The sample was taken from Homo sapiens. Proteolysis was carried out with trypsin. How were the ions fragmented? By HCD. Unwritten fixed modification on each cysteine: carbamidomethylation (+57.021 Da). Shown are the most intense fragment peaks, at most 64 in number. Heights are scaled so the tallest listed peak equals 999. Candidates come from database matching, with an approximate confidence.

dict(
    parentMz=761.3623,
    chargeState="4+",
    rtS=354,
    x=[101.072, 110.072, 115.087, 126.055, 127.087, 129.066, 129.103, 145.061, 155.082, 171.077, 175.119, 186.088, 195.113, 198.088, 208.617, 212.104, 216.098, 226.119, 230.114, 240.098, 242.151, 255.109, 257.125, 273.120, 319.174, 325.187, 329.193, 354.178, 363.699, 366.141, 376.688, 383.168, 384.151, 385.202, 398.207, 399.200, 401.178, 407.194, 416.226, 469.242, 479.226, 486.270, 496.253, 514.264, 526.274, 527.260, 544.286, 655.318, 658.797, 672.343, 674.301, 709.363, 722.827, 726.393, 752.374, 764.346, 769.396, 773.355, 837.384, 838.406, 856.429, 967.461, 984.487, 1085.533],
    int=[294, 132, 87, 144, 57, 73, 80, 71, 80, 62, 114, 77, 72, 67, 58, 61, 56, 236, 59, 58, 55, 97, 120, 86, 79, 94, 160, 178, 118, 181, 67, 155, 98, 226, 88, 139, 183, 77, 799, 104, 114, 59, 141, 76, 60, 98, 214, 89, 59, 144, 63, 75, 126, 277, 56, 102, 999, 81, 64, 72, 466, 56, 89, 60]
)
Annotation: 175.119 y1, 319.174 y3, 416.226 y4, 208.617 y4^2, 544.286 y5, 672.343 y6, 769.396 y7, 385.202 y7^2, 856.429 y8, 984.487 y9, 1085.533 y10, 145.061 b2, 273.120 b3, 401.178 b5, 514.264 b6, 399.200 y4-17, 526.274 y5-18, 527.260 y5-17, 655.318 y6-17, 752.374 y7-17, 376.688 y7-17^2, 967.461 y9-17, 764.346 y14-17^2, 255.109 b3-18, 383.168 b5-18, 384.151 b5-17, 496.253 b6-18, 486.270 a6, 127.087 int. PG-28, 129.066 int. GA, 155.082 int. PG, 186.088 int. QG, 195.113 int. PP, 198.088 int. SQ-18, 212.104 int. QT-18, 216.098 int. SQ, 226.119 int. PQ, 230.114 int. QT, 242.151 int. GAI, 257.125 int. QQ, 354.178 int. PQQ, 407.194 int. PPPD, 101.072 immonium Q, 110.072 immonium H
Top hit: GSQGAIPPPDKAQHNDSEQTQSPQQPGSR
Chance of being right: 90%
Monoisotopic mass: 3041.4187 Da
Source protein: Gremlin-1 (GREM1, O60565)
Location: 28-56
Organism: Homo sapiens
Observed mass: 3041.420 Da
Order taken from the database: G1-S2, G4-A5, P7-Q19, G27-S28